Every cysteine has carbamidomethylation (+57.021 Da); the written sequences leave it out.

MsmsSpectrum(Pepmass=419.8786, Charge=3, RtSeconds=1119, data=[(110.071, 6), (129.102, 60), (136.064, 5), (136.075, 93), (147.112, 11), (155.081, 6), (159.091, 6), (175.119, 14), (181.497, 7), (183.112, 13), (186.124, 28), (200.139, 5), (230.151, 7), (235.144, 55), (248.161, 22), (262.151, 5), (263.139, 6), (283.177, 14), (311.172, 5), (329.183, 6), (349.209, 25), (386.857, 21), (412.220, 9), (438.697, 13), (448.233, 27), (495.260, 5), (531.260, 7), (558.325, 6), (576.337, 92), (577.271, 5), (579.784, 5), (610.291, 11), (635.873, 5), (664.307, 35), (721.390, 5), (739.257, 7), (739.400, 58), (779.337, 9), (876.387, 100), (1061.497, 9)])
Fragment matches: 175.119 y1, 262.151 y2, 448.233 y3, 577.271 y4, 664.307 y5, 779.337 y6, 876.387 y7, 438.697 y7(2+), 1061.497 y9, 531.260 y9(2+), 579.784 y10(2+), 386.857 y10(3+), 183.112 b4-NH3(2+), 283.177 internal-PGK, 495.260 internal-PGKPD, 159.091 imm W
Proposed sequence: VPGKPDSEWSR
Reliability: near certain
Mods: none
Molecular formula: C55H84N16O18
From protein: L-lactate dehydrogenase (LDH1, A0A125YWC9)
Location: 91-101
Order not fixed by the main ion series: G3-K4

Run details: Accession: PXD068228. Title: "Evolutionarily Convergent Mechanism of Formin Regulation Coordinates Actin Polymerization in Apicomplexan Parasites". This sample is of Toxoplasma gondii ME49 origin. Sample conditions: strain: ME49; extract: in-gel tryptic digest. Digestion: trypsin. These spectra were measured on Orbitrap Eclipse.